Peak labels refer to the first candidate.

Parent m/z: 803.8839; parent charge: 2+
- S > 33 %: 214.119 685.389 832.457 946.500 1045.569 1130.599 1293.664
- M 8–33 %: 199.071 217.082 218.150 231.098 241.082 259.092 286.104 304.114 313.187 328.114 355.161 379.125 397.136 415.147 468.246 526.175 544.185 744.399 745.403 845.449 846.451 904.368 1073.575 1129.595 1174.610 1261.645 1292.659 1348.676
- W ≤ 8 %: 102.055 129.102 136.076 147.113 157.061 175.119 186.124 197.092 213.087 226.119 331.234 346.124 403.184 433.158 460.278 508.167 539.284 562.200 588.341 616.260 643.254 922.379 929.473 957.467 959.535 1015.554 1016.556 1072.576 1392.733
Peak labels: y1 +K (147.11), y2 +A (218.15), y3 +I (331.23), y4 +E (460.28), y5 +Q (588.34), y6 +P (685.39), y7 +F (832.46), y8 +N (946.50), y9 +V (1045.57), y10 +E (1174.61), y11 +S (1261.65), y12 +S (1348.68), b2 +EE (259.09), b3 +S (346.12), b4 +S (433.16), b5 +E (562.20), b8 +VNF (922.38), y1-H2O (129.10), y8-NH3 (929.47), b2-H2O (241.08), b3-H2O (328.11), b4-H2O (415.15), b5-H2O (544.19), b6-H2O (643.25), b8-H2O (904.37), a1 (102.06), a2 (231.10), internal ES-H2O (199.07), internal ES (217.08), internal PQ (226.12), internal ESS-H2O (286.10), internal ESS (304.11), internal PQE (355.16), internal SSEV (403.18), internal PQEI (468.25), internal PQEIA (539.28)
What it could be:
#1 EESSEVNFPQEIAK (99%)
Mods: none
Formula: C69H107N17O27
Precursor mass error: +0.6 ppm
Backbone bonds with an ion: 12 of 13
From protein: Lipocalin-like domain-containing protein (Celly_1843, F0RC32)
Protein positions: 45-58
Protein's organism: Cellulophaga lytica
Order not shown by the fragments: none
Likely interfering peptide: VNVYGGGITGQAEAIR, 2+, precursor 802.92. Ions: y1 (175.12), b2 (214.12), b3 (313.19), y7 (744.40), y8 (845.45), y10 (1015.55), y11 (1072.58), y12 (1129.60), y13 (1292.66)

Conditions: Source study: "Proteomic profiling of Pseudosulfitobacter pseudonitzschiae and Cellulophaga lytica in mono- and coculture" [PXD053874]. The study covers Cellulophaga lytica and Pseudosulfitobacter pseudonitzschiae. The sample: material: cells from agar colonies; medium: RMAR agar (1.2% agar). The peptides come from proteins digested with trypsin. The spectra come from Orbitrap Exploris 480, and fragmentation was by HCD.